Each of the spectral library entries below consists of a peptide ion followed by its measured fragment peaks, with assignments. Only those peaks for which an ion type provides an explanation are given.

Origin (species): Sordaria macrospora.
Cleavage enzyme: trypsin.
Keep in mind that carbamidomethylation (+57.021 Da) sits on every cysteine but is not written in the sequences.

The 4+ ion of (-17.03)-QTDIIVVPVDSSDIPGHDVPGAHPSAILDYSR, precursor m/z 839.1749
312.154 <10> (internal-PVD)
328.115 <5> (b3)
399.185 <4> (internal-PVDS)
407.167 <8> (internal-PGHD)
413.203 <68> (a4)
425.214 <18> (y3)
441.198 <78> (b4)
506.237 <14> (internal-PGHDV)
526.287 <13> (a5)
554.282 <69> (b5)
601.247 <28> (internal-PVDSSD)
653.349 <32> (b6)
868.099 <18> (y25(3+))
944.971 <5> (y18(2+))
1021.533 <74> (y9)
1146.052 <4> (y22(2+))
1158.589 <7> (y10)
1203.588 <6> (y23(2+))
1383.711 <80> (y13)
1482.784 <23> (y14)
1888.919 <100> (y18)
2002.002 <18> (y19)
2117.026 <9> (y20)
2584.222 <6> (y25-H2O)
2602.245 <22> (y25)
2701.312 <24> (b27)
Probability correct: 99%

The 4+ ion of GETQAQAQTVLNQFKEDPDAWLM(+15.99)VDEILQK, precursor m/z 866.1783
257.161 <7> (y2-H2O)
258.147 <10> (y2-NH3)
261.127 <9> (internal-LM(+15.99))
275.171 <13> (y2)
284.123 <6> (internal-PDA)
358.162 <8> (internal-DEI)
388.257 <25> (y3)
487.214 <10> (b5)
501.339 <11> (y4)
615.273 <7> (b6)
630.387 <16> (y5)
686.312 <8> (b7)
745.409 <57> (y6)
814.373 <6> (b8)
844.476 <62> (y7)
927.514 <39> (y8-CH4SO)
991.513 <100> (y8)
996.475 <7> (b10-H2O)
1014.484 <7> (b10)
1040.603 <20> (y9-CH4SO)
1104.597 <50> (y9)
1290.674 <8> (y10)
2100.983 <6> (b19)
2153.996 <15> (b20-H2O)
2172.028 <23> (b20)
Probability correct: 99%

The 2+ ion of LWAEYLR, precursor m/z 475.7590
86.097 <72> (imm. L/I)
136.075 <13> (imm. Y)
159.091 <13> (imm. W)
175.119 <15> (y1)
249.160 <5> (internal-YL-CO)
271.177 <4> (y2-NH3)
272.175 <29> (a2)
277.155 <7> (internal-YL)
300.170 <14> (b2)
364.151 <6> (internal-AEY)
410.699 <4> (y6-NH3(2+))
434.239 <4> (y3-NH3)
451.267 <13> (y3)
580.308 <16> (y4)
651.349 <100> (y5)
837.426 <15> (y6)
Probability correct: 99%

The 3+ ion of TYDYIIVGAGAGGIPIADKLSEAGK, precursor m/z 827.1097
237.123 <24> (a2)
265.118 <9> (b2)
275.171 <4> (y3)
277.154 <4> (internal-YI)
279.097 <7> (internal-YD)
380.145 <29> (b3)
392.181 <8> (internal-DYI)
491.244 <4> (y5)
515.213 <9> (a4)
543.210 <9> (b4)
604.328 <5> (y6)
628.297 <3> (a5)
638.278 <6> (b5-H2O)
656.291 <7> (b5)
732.420 <7> (y7)
847.454 <5> (y8)
918.484 <5> (y9)
1110.618 <4> (y11-H2O)
1128.623 <100> (y11)
1355.748 <13> (y14)
1483.808 <5> (y16)
1611.866 <16> (y18)
1710.934 <7> (y19)
1824.011 <7> (y20)
Probability correct: 99%